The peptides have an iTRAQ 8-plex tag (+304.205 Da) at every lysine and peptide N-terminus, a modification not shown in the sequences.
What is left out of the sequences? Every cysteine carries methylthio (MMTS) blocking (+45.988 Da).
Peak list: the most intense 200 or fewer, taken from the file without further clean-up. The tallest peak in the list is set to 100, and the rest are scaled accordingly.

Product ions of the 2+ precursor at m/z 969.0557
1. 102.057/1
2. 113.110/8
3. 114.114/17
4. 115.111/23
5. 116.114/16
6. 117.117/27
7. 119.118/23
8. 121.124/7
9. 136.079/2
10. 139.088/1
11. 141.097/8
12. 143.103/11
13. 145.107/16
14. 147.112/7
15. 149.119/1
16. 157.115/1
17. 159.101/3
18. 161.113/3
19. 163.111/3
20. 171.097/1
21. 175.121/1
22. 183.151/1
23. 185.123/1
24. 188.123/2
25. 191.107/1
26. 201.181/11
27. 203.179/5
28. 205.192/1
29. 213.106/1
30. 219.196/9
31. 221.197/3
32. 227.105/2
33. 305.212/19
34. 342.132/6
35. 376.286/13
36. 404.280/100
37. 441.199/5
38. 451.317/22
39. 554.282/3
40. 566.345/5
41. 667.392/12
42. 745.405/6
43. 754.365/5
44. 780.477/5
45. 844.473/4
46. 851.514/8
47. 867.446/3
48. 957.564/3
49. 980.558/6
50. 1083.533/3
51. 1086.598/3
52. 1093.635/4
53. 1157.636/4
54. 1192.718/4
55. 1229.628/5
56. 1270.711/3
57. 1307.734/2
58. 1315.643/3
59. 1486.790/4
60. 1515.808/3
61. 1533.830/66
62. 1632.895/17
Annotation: {"451.32": "y1", "566.35": "y2", "667.39": "y3", "780.48": "y4", "851.51": "y5", "980.56": "y6", "1093.64": "y7", "1533.83": "y11", "404.28": "b1", "844.47": "b5", "957.56": "b6", "1086.60": "b7", "1157.64": "b8", "1270.71": "b9", "1486.79": "b11", "1515.81": "y11-H2O", "376.29": "a1", "441.20": "internal PDDL", "554.28": "internal PDDLI", "305.21": "cleaved tag", "113.11": "tag reporter", "114.11": "tag reporter", "115.11": "tag reporter", "116.11": "tag reporter", "117.12": "tag reporter", "119.12": "tag reporter"}
Plausible peptides: {"VPDDLIEAITN(+0.98)K": "99%"}
Chemical formula: C72[13C]14H145N19[15N]2O28
Share of listed intensity explained: 72%
Source protein: Cupin type-1 domain-containing protein (LLUT_LOCUS32912, A0AAV1YCV5)
Position in protein: 190-201
Order not shown by the fragments: P2-L5

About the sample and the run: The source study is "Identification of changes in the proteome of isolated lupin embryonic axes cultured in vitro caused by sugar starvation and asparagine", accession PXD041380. The study covers Lupinus albus and Lupinus mutabilis. The study asks how sugar starvation and asparagine feeding change the proteome of lupin embryonic axes, with a focus on lipid breakdown, peroxisomes and autophagy. Embryonic axes of white lupin and Andean lupin were isolated from imbibed seeds and cultured for 96 h in the dark on Heller medium with or without 60 mM sucrose, each with or without 35 mM asparagine. Proteins were compared by multiplexed iTRAQ labelling in three independent experiments. Experimental condition: material: embryonic axes; time: 96 h in vitro culture; medium: Heller medium. Proteins were cut into peptides with trypsin. Acquisition was done on Q Exactive.